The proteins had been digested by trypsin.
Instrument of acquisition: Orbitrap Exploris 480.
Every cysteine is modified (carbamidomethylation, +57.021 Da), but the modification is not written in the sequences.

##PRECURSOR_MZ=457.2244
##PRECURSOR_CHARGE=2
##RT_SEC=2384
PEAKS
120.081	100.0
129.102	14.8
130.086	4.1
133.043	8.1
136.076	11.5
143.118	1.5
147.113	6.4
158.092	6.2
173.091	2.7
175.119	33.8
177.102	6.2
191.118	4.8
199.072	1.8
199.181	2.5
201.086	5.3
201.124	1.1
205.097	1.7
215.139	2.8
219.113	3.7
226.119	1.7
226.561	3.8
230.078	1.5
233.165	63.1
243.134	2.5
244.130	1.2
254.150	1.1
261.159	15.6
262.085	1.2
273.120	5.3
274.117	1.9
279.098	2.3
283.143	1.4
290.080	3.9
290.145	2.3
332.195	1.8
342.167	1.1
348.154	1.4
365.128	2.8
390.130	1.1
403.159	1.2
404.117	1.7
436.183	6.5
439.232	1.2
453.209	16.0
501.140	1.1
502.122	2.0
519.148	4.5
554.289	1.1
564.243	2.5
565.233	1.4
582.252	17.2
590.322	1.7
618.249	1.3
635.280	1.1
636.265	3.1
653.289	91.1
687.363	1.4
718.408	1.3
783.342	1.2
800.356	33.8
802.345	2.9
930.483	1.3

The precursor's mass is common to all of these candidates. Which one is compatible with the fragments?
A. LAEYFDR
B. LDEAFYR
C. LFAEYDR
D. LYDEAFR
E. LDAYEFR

C = LFAEYDR.

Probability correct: 99%
Fragment matches: Imm-F at 120.081, Imm-Y at 136.076, y1-17 at 158.092, internal AE-28 at 173.091, y1 at 175.119, internal FA-28 at 191.118, internal AE at 201.086, internal FA at 219.113, a2 at 233.165, b2 at 261.159, y2-17 at 273.120, internal YD at 279.098, y2 at 290.145, b3 at 332.195, internal FAE at 348.154, y3-17 at 436.183, y3 at 453.209, y4-18 at 564.243, y4 at 582.252, y5-18 at 635.280, y5-17 at 636.265, y5 at 653.289, y6 at 800.356